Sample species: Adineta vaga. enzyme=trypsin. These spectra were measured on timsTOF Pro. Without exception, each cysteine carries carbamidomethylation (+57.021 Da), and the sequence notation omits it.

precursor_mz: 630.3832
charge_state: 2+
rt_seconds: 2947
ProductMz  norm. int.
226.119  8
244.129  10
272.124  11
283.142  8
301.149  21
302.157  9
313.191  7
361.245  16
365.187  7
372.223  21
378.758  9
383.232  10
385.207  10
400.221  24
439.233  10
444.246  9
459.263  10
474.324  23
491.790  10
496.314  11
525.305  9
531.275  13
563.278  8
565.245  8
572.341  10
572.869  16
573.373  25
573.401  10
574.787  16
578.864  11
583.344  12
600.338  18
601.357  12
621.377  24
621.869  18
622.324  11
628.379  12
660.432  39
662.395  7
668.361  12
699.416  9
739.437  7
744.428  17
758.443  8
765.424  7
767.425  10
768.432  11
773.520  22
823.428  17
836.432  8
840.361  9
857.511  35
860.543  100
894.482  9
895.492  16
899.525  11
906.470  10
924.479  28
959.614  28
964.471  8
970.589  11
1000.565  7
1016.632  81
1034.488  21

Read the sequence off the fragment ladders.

At charge 2+, a precursor m/z of 630.3832 gives a neutral mass of 1258.752 Da.

y series, read from the C-terminus, beginning at water plus a proton (19.018):
y ion 361.245: +342.227 = an unassigned stretch
y ion 474.324: +113.079 = L/I
y ion 573.401: +99.077 = V
y ion 660.432: +87.031 = S
y ion 773.520: +113.088 = L/I
y ion 860.543: +87.023 = S
y ion 959.614: +99.071 = V
y ion 1016.632: +57.018 = G
Going from the last y ion to the whole peptide (MH+): 243.13 = possibly D + K, or R + S

Beginning at a proton (1.007), read the b ions from the N-terminus:
b2 244.129: +243.122 = possibly D + K, or R + S
b3 301.149: +57.020 = G
b4 400.221: +99.072 = V
b6 600.338: +200.117 = possibly L/I + S, or T + V
b ion 899.525: +299.187 = an unassigned stretch
b ion 1000.565: +101.040 = T
Whole peptide (MH+, less water) minus the last b ion: 241.18 = possibly K + L/I

What the steps support is {243.122}GVSLSVLT{241.18}; they leave the rest open. L stands for leucine or isoleucine, which have the same mass.

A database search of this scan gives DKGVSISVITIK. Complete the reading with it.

DK weighs 243.122, for the gap of 243.122.
IK weighs 241.179, for the gap of 241.18.
Peptide mass: 1258.750 Da (calculated).

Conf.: confident
Ions assigned:
m/z 361.245: y3 +TIK
m/z 474.324: y4 +I
m/z 573.401: y5 +V
m/z 660.432: y6 +S
m/z 773.520: y7 +I
m/z 860.543: y8 +S
m/z 959.614: y9 +V
m/z 1016.632: y10 +G
m/z 572.869: y11 2+ +K
m/z 244.129: b2 +DK
m/z 301.149: b3 +G
m/z 400.221: b4 +V
m/z 600.338: b6 +SI
m/z 899.525: b9 +SVI
m/z 1000.565: b10 +T
m/z 226.119: b2-H2O
m/z 283.142: b3-H2O
m/z 768.432: b8-H2O
m/z 385.207: b8-NH3 2+
m/z 491.790: b10-H2O 2+
m/z 372.223: a4
m/z 572.341: a6
m/z 621.377: precursor-H2O 2+
m/z 621.869: precursor-NH3 2+